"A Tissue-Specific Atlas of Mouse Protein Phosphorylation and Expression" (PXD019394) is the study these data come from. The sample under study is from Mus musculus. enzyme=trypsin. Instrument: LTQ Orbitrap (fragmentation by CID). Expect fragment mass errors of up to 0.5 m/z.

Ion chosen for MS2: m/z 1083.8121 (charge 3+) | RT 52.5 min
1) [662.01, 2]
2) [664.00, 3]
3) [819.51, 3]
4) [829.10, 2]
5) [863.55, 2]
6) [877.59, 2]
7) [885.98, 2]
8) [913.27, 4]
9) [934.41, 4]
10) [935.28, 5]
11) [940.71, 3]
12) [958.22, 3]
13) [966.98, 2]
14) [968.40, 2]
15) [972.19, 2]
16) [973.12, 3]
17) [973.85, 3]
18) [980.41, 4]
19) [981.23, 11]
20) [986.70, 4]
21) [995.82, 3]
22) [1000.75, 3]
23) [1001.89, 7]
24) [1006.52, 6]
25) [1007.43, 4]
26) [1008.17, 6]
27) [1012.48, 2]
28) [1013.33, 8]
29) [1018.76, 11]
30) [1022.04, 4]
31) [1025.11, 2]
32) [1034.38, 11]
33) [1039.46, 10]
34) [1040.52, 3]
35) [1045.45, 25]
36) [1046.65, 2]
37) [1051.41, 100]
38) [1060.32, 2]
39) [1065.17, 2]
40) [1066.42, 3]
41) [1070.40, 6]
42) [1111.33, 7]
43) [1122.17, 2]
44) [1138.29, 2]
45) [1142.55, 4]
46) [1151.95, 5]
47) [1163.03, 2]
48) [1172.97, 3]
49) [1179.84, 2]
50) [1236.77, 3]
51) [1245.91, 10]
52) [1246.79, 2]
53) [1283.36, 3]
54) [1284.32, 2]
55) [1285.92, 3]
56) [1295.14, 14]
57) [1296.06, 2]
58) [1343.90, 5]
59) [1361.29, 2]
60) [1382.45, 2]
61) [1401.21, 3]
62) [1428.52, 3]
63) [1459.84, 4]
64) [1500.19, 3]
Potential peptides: {"S(+79.97)LNS(+79.97)VVTSEPDKHSLLVGDFREDDDTTL": 0.60, "S(+79.97)LNSVVTSEPDKHS(+79.97)LLVGDFREDDDTTL": 0.10, "SLNS(+79.97)VVTSEPDKHS(+79.97)LLVGDFREDDDTTL": 0.10, "S(+79.97)LNSVVTS(+79.97)EPDKHSLLVGDFREDDDTTL": 0.05}
Protein: Copper-transporting ATPase 1 (Atp7a, Q64430); Neutral mass: 3248.414 Da
Peak identities, assuming the first: 935.28 b17-H3PO4(2+) | 981.23 y17(2+) | 1034.38 b27-H2O(3+) | 1051.41 prec-H3PO4(3+) | 1060.32 b9-NH3 | 1245.91 y22(2+) | 1295.14 y23(2+) | 1401.21 b24(2+)